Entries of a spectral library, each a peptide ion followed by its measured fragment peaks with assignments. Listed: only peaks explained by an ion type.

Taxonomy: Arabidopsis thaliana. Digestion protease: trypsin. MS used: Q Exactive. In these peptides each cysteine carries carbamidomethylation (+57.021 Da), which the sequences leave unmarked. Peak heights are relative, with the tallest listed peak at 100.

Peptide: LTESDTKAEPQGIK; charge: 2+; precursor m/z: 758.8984
129.102:73.9 y1-H2O+
130.087:29.4 y1-NH3+
147.113:43.8 y1+
186.087:10.3 internal QG
187.144:52.6 a2+
197.128:50.7 b2-H2O+
203.103:10.4 internal TE-CO
215.139:40.4 b2+
226.119:10.9 internal PQ
230.152:5.7 internal TK
231.098:17.3 internal TE
283.142:12.0 internal PQG
304.114:8.9 internal SDT
317.219:24.1 y3+
326.173:16.9 b3-H2O+
396.225:6.5 internal PQGI
415.195:6.3 b8-NH3++
542.330:100.0 y5+
587.308:7.8 y11++
671.373:7.3 y6+
702.359:17.9 y13++
742.411:45.4 y7+
870.512:17.4 y8+
971.559:17.2 y9+
975.469:7.5 b9+
1086.588:9.9 y10+
1173.618:12.6 y11+
1302.651:9.8 y12+
Confidence: 0.99